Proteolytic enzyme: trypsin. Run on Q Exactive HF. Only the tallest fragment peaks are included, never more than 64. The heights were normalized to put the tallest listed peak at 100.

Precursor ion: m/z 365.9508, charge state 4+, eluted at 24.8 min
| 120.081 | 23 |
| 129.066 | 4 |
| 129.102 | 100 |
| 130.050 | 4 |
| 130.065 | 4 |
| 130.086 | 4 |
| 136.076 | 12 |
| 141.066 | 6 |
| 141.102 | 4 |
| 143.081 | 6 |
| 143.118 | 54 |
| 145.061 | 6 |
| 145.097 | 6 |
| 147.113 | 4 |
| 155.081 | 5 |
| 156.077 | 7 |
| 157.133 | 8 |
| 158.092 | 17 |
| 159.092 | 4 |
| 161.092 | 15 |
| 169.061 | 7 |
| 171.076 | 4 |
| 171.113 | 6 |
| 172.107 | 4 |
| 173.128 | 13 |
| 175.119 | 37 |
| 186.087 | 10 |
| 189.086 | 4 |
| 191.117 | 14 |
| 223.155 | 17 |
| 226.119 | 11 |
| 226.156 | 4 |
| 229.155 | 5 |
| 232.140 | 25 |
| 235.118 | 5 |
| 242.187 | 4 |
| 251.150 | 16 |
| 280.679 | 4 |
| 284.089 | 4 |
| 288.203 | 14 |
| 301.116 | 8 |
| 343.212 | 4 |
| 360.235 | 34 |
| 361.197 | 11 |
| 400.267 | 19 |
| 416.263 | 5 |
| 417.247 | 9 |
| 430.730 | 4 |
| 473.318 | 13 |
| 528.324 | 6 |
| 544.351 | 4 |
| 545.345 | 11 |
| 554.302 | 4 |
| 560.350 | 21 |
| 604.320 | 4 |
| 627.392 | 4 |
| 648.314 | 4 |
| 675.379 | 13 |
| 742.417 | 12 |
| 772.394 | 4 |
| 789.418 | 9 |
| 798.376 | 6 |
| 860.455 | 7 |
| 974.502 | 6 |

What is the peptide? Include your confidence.
- TSGLKNANDSLKGR - near certain, 99%

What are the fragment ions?
158.092 y1-NH3, 161.092 a2, 171.076 b2-H2O, 172.107 y3-NH3++, 175.119 y1, 189.086 b2, 232.140 y2, 280.679 y5++, 301.116 internal-AND, 343.212 y3-NH3, 360.235 y3, 430.730 y8++, 473.318 y4, 560.350 y5, 675.379 y6, 772.394 y7-NH3, 789.418 y7, 860.455 y8, 974.502 y9